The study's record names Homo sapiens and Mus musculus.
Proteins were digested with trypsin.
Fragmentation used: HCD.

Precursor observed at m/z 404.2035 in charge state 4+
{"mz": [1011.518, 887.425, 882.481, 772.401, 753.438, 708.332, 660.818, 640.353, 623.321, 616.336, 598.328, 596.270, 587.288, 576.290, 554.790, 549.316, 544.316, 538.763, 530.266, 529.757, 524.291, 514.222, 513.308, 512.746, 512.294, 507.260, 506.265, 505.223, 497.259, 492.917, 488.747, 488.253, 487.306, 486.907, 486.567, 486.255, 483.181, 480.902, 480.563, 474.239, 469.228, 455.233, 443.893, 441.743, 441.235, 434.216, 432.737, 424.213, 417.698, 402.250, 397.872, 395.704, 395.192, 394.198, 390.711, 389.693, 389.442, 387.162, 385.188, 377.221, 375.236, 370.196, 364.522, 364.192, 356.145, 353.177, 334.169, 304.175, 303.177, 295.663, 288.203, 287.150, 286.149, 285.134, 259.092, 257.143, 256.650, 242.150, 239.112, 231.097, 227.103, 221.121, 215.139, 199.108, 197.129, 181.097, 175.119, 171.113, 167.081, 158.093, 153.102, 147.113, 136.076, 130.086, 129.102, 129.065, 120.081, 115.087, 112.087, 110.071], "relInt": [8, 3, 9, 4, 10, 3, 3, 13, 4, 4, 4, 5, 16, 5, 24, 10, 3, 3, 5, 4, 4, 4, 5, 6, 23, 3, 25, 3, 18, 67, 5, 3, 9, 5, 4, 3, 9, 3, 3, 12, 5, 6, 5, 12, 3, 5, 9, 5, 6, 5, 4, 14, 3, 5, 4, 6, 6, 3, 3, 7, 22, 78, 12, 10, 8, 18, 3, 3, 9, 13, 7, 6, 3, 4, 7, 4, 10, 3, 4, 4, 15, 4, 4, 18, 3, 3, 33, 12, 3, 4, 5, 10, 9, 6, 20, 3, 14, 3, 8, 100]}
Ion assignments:
- 175.119: y(1) +R
- 303.177: y(2) +Q
- 434.216: y(3) +M
- 295.663: y(4)(2+) +R
- 353.177: y(5)(2+) +D
- 417.698: y(6)(2+) +E
- 474.239: y(7)(2+) +L
- 538.763: y(8)(2+) +E
- 587.288: y(9)(2+) +P
- 443.893: y(10)(3+) +R
- 492.917: y(11)(3+) +F
- 285.134: b(2) +HF
- 441.235: b(3) +R
- 221.121: b(3)(2+)
- 334.169: b(5)(2+) +PE
- 390.711: b(6)(2+) +L
- 455.233: b(7)(2+) +E
- 512.746: b(8)(2+) +D
- 394.198: b(9)(3+) +R
- 480.563: b(11)(3+) +MQ
- 158.093: y(1)-NH3
- 286.149: y(2)-NH3
- 287.150: y(4)-NH3(2+)
- 529.757: y(8)-H2O(2+)
- 424.213: b(3)-NH3
- 469.228: internal-PELE
- 110.071: Imm-H
- 112.087: Imm-R-NH3
- 120.081: Imm-F
- 480.902: b(11)(3+) isotope
Interpretation: HFRPELEDRMQR
Certainty: secure, 99%
Formula: C68H108N24O20S
Matched intensity: 39%
Bond coverage: 11 of 11
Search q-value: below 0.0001
Source protein: NADH dehydrogenase [ubiquinone] flavoprotein 1, mitochondrial (Ndufv1, Q91YT0)
Location: 441-452
Measured neutral mass: 1612.785 Da
Residues whose order the peaks leave open: none